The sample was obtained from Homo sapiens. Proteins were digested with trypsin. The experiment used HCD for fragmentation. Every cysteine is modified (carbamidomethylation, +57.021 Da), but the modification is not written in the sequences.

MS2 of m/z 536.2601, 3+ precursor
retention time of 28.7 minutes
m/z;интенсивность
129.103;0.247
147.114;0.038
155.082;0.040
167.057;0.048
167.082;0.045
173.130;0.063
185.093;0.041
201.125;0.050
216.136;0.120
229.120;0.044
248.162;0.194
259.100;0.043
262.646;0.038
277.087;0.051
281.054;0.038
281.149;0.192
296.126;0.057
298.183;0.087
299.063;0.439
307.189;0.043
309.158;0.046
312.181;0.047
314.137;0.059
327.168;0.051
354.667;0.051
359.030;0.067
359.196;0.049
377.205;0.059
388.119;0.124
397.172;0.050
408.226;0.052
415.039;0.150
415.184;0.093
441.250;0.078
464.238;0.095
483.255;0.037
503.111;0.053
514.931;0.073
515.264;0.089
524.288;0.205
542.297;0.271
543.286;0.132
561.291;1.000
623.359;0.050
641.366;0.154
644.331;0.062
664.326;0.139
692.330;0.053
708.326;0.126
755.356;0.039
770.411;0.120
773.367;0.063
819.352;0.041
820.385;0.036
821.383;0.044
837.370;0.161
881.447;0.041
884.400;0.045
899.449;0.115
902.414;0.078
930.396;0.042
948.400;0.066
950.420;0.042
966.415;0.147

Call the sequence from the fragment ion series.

The precursor m/z of 536.2601 at charge 3+ translates to a neutral mass of 1605.758 Da.

Reading the y ions from the C-terminus, with water plus a proton (19.018) as the start:
y1 147.114: +128.096 = K
y2 248.162: +101.048 = T
y3 377.205: +129.043 = E
y4 464.238: +87.033 = S
y5 561.291: +97.053 = P
y6 708.326: +147.035 = M(+15.99)
y7 837.370: +129.044 = E
y8 966.415: +129.045 = E
Gap from the last y ion to MH+: 640.35 = residues not identified by this step

b ions: N-terminus first, starting mass one proton (1.007):
b2 216.136: +215.129 = a gap that could be K + S
b? 441.250: +225.114 = a gap that could be P + Q
b? 542.297: +101.047 = T
b? 641.366: +99.069 = V
b? 770.411: +129.045 = E
b? 899.449: +129.038 = E

Partial sequence: [215.129 Da][225.114 Da]TVEEM[+15.9949]PSETK.

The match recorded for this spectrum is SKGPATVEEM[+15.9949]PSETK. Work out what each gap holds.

SK weighs 215.127, for the gap of 215.129.
GPA weighs 225.111, for the gap of 225.114.
Total: 1605.756 Da calculated, 1605.758 Da from the precursor.

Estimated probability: 0.99
Fragment matches: 129.103 [y1-18] | 147.114 [y1] | 155.082 [GP internal] | 167.082 [PS-18 internal] | 173.130 [TV-28 internal] | 185.093 [PS internal] | 201.125 [TV internal] | 216.136 [b2] | 229.120 [VE internal] | 248.162 [y2] | 262.646 [b6-18^2] | 277.087 [EM[+15.9949] internal] | 281.149 [y5^2] | 296.126 [PSE-18 internal] | 312.181 [b7-18^2] | 314.137 [PSE internal] | 327.168 [GPAT internal] | 354.667 [y6^2] | 359.196 [y3-18] | 377.205 [y3] | 415.184 [PSET internal] | 441.250 [b5] | 464.238 [y4] | 514.931 [prec-64^3] | 515.264 [prec-64^3 iso1] | 524.288 [b6-18] | 542.297 [b6] | 543.286 [y5-18] | 561.291 [y5] | 623.359 [b7-18] | 641.366 [b7] | 644.331 [y6-64] | 708.326 [y6] | 770.411 [b8] | 773.367 [y7-64] | 819.352 [y7-18] | 837.370 [y7] | 881.447 [b9-18] | 899.449 [b9] | 902.414 [y8-64] | 948.400 [y8-18] | 966.415 [y8]